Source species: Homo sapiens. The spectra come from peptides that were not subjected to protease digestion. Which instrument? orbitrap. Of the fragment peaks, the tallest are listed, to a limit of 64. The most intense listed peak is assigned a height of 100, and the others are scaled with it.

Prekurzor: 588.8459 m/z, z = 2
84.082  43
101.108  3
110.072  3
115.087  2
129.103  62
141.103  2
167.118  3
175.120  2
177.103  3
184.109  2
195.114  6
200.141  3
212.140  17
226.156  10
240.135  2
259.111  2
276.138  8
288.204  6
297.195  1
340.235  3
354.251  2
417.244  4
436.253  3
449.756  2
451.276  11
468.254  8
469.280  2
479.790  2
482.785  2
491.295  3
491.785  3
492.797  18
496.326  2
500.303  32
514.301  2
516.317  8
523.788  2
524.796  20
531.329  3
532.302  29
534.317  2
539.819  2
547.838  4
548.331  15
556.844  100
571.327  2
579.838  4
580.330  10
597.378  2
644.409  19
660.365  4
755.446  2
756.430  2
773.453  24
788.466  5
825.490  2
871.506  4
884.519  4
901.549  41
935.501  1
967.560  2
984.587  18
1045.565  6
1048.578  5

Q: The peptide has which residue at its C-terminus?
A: L/I = leucine or isoleucine.

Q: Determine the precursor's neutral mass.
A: Using (m/z − 1.00728) × 2, the mass is 1175.677 Da.

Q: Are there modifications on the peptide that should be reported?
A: Yes, it bears oxidation on M2.

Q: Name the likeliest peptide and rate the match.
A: KM(ox)KEKVERI
Assignment confidence: confident, 99%
Next best: none found

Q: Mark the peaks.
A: 556.844 parent-CH4SO 2+, 84.082 immonium K-NH3, 901.549 y7, 773.453 y6, 524.796 y8 2+, 644.409 y5, 492.797 y8-CH4SO 2+, 984.587 y8-CH4SO, 212.140 b2-CH4SO, 451.276 y7 2+, 580.330 parent-NH3 2+, 516.317 y4, 276.138 b2, 288.204 y2, 1048.578 y8, 579.838 parent-H2O 2+, 417.244 y3, 884.519 y7-NH3, 101.108 a1, 340.235 b3-CH4SO, 755.446 y6-H2O, 469.280 b4-CH4SO, 259.111 b2-NH3, 825.490 b7-CH4SO, 597.378 b5-CH4SO, 756.430 y6-NH3